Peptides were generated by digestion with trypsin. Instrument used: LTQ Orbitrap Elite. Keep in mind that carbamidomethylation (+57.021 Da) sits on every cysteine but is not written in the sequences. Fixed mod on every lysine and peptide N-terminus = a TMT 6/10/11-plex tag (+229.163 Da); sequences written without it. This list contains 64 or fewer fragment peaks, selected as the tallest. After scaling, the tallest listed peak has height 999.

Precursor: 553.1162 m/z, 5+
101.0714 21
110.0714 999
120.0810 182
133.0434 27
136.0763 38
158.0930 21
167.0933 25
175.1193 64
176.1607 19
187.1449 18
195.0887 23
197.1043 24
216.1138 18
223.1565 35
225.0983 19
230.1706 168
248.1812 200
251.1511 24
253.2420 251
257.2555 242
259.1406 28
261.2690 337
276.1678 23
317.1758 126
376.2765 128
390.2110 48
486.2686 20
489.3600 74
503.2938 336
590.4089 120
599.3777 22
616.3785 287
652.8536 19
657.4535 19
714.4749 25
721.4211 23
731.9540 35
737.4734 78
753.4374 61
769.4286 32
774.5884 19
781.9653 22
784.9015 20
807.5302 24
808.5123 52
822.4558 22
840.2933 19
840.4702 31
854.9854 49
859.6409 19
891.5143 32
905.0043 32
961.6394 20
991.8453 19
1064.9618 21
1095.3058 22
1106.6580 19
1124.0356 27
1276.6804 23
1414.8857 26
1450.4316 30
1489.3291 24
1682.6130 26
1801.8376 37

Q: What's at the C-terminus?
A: It is arginine (R).

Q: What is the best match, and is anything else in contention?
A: FKDREQFQLGTLSHILNTR - 0.99

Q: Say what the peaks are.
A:
101.07  imm Q
110.07  imm H
120.08  imm F
158.09  y1-NH3
175.12  y1
197.10  int SH-CO
223.16  int HI-CO
225.10  int SH
230.17  intact tag
251.15  int HI
259.14  y2-NH3
276.17  y2
390.21  y3
486.27  y4-NH3
503.29  y4
616.38  y5
753.44  y6
769.43  b8++
822.46  y7-H2O
840.47  y7
905.00  b11++

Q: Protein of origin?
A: AP-3 complex subunit beta (MGAL_10B084364, A0A8B6DV25), residues 606 to 624.